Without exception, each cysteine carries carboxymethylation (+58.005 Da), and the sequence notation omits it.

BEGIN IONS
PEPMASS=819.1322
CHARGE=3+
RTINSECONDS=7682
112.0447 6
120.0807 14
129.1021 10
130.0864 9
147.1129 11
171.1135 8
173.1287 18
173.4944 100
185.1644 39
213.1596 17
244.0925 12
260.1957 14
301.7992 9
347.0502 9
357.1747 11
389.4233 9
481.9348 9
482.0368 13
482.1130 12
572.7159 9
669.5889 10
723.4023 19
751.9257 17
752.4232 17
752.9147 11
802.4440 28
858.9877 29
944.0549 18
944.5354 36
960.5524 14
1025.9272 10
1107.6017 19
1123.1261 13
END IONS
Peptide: IVENLGILTGPQLFSLNKEELK, good
Calculated mass: 2454.3734 Da
Precursor mass error: +0.6 ppm
Share of listed intensity explained: 46%
Protein match: Epidermal growth factor receptor kinase substrate 8-like protein 2 (EPS8L2, Q9H6S3)
Residues: 646-667
Taxon: Homo sapiens
Order not shown by the fragments: I1-V2, E3-I7, P11-L13, S15-E20
Annotation:
120.0807: F immonium
129.1021: y1-H2O
130.0864: y1-NH3
147.1129: y1
185.1644: a2
213.1596: b2
260.1957: y2
357.1747: internal ENL
723.4023: y12^2+
751.9257: y13^2+
752.4232: y13^2+ iso1
802.4440: y14^2+
858.9877: y15^2+
960.5524: y8
1107.6017: y9

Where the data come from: Source species: Homo sapiens. Sample conditions: material: immortalized podocytes, streptavidin pulldown. The digesting enzyme was trypsin. Instrument: Orbitrap Fusion.